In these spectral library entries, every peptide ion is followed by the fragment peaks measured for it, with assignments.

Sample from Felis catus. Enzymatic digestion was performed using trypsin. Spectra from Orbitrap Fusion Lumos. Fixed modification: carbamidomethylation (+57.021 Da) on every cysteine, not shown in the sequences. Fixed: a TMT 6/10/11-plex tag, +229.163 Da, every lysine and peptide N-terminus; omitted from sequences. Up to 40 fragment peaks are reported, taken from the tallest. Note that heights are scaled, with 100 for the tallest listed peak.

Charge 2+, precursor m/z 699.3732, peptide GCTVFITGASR
1243.615 | 77
1240.608 | 100
1239.609 | 64
1223.607 | 15
1222.587 | 11
1168.573 | 31
1136.590 | 13 [b9]
1111.553 | 14 [y10]
1065.554 | 15 [b8]
1008.534 | 19 [b7]
951.522 | 19 [y9]
907.487 | 45 [b6]
879.494 | 7 [a6]
850.476 | 18 [y8]
794.404 | 86 [b5]
766.407 | 10 [a5]
751.407 | 19 [y7]
702.432 | 10
690.367 | 52 [precursor-H2O²⁺]
677.359 | 44
667.395 | 34
647.336 | 65 [b4]
619.341 | 16 [a4]
604.340 | 13 [y6]
548.269 | 27 [b3]
524.278 | 7
520.274 | 8 [a3]
491.256 | 15 [y5]
474.229 | 9 [y5-NH3]
447.221 | 15 [b2]
419.226 | 10 [a2]
397.706 | 10
390.209 | 8 [y4]
373.182 | 8 [y4-NH3]
287.191 | 14 [b1]
245.124 | 20 [y2-NH3]
230.169 | 39 [whole tag]
175.118 | 34 [y1]
158.092 | 10 [y1-NH3]
120.080 | 13 [immonium F]
Confidence in the match: high, 99%